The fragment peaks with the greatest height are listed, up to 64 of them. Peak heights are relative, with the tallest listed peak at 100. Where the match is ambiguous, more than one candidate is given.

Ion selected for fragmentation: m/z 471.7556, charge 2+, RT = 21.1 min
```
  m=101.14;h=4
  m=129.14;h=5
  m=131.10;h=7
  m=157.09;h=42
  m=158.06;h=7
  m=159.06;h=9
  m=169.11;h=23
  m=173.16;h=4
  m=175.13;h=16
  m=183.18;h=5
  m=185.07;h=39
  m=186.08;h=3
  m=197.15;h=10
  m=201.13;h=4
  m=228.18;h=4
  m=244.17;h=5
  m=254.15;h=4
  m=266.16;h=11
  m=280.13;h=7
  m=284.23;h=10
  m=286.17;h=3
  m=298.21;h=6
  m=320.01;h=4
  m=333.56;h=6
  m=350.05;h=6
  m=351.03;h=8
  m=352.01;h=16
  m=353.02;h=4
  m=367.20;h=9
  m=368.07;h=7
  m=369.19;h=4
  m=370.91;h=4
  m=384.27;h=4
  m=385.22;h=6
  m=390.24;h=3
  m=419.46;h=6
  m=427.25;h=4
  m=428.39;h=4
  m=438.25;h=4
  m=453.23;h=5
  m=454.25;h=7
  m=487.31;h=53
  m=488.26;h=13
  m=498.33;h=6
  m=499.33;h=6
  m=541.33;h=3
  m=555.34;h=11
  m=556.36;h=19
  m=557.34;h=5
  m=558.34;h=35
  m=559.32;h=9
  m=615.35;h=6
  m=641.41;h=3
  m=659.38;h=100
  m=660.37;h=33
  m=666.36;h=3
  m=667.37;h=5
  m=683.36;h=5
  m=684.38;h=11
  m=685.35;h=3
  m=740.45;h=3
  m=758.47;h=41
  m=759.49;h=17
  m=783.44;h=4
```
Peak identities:
y(1): 175.13
y(3): 390.24
y(4): 487.31
y(4)++: 244.17
y(5): 558.34
y(6): 659.38
y(7): 758.47
b(2): 185.07
b(3): 284.23
b(4): 385.22
y(2)-NH3: 286.17
y(5)-NH3: 541.33
y(6)-H2O: 641.41
b(3)-H2O: 266.16
b(4)-H2O: 367.20
b(5)-H2O: 438.25
a(2): 157.09
y(4) isotope: 488.26
y(5) isotope: 559.32
y(6) isotope: 660.37
y(7) isotope: 759.49
Best hit: SPVTAPSQR [very strong]
PTMs: none
Molecular formula: C39H67N13O14
Theoretical neutral mass: 941.4930 Da
Mass error: +3.8 ppm
Backbone bonds with an ion: 6 of 8
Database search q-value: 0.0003
Neutral mass: 941.497 Da

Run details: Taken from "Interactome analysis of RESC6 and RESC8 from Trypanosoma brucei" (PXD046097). Origin (species): Trypanosoma brucei. Experimental condition: strain: procyclic form 29-13; material: mitochondrial extract; extract: streptavidin pulldown of biotinylated proteins; genotype: RESC8-TurboID, RESC14 RNAi. Peptides were generated by digestion with trypsin. Fragment spectra were generated by HCD and measured on Orbitrap Fusion Lumos. Fragment m/z values are accurate only to about 0.5.